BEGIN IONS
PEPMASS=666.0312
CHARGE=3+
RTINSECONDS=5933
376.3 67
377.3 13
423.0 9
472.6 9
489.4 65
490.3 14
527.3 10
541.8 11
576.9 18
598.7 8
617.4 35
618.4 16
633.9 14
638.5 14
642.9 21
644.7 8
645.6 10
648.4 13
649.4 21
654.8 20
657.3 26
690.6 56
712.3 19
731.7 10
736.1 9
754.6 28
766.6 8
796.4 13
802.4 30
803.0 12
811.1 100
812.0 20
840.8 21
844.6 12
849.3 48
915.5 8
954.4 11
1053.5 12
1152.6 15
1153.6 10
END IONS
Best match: NANPEWNQVVNLQIK[TMT6plex] - 99%
Modifications: a TMT 6/10/11-plex tag on K15 | Elemental formula: C86[13C]4H143N24[15N]O26 | Error: -1.1 ppm | Bond coverage: 10 of 14 | From protein: Myoferlin (MYOF, Q9NZM1) | Residues: 416-430 | Neutral mass: 1995.072 Da | Residues the ladder does not order: N1-N3, P4-E5, N7-Q8
Labelled peaks: 376.3 = y1 | 377.3 = y1 isotope | 423.0 = y5(2+) | 489.4 = y2 | 490.3 = y2 isotope | 527.3 = b9(2+) | 576.9 = b10(2+) | 617.4 = y3 | 618.4 = y3 isotope | 633.9 = b11(2+) | 642.9 = y9(2+) | 690.6 = b12(2+) | 712.3 = b6 | 736.1 = y10(2+) | 754.6 = b13(2+) | 811.1 = b14(2+) | 844.6 = y5 | 849.3 = y12(2+) | 954.4 = b8 | 1053.5 = b9 | 1152.6 = b10 | 1153.6 = b10 isotope

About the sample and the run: The sample was obtained from Homo sapiens. Conditions of this sample: fraction: 5. Proteolysis was carried out with trypsin. The fragmentation method was CID, and the measurements were made on Orbitrap Fusion Lumos. The fragment scans are low resolution (about ±0.5 m/z).